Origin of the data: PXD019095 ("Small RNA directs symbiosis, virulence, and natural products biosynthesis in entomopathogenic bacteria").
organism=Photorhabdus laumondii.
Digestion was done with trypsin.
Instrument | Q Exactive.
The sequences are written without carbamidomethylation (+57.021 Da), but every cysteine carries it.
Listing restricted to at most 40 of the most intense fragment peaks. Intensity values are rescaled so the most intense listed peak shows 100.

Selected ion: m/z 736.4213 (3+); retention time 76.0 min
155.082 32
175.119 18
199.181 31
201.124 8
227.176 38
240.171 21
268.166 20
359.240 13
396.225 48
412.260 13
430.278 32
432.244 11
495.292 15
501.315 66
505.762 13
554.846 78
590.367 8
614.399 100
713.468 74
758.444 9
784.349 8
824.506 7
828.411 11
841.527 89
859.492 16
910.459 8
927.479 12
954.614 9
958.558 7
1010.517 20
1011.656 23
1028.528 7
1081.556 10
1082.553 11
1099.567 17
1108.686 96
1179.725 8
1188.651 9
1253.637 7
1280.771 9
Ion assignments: [(175.119, "y1+"), (359.240, "y3+"), (430.278, "y4+"), (501.315, "y5+"), (614.399, "y6+"), (713.468, "y7+"), (841.527, "y8+"), (954.614, "y9+"), (1108.686, "y11+"), (554.846, "y11++"), (1179.725, "y12+"), (590.367, "y12++"), (1280.771, "y13+"), (227.176, "b2+"), (828.411, "b8+"), (927.479, "b9+"), (1028.528, "b10+"), (1099.567, "b11+"), (1253.637, "b13+"), (824.506, "y8-NH3+"), (910.459, "b9-NH3+"), (1010.517, "b10-H2O+"), (1081.556, "b11-H2O+"), (199.181, "a2+"), (155.082, "internal-PG"), (201.124, "internal-LS"), (268.166, "internal-PGI"), (396.225, "internal-PGIQ"), (412.260, "internal-QVLA"), (495.292, "internal-PGIQV"), (1082.553, "b11-H2O+ M+1")]
Putative peptide: ILLSNDDGVTAPGIQVLAAALR
Assignment confidence: almost certain, 99%
PTMs: none
Monoisotopic mass: 2206.2321 Da
Intensity explained: 89%
Bond coverage: 13 of 21
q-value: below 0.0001
Protein match: 5'/3'-nucleotidase SurE (surE, Q7N8K4)
Protein positions: 4-25
Species: Photorhabdus laumondii
Stretches of unproven order: L3-G8, P12-G13, A20-L21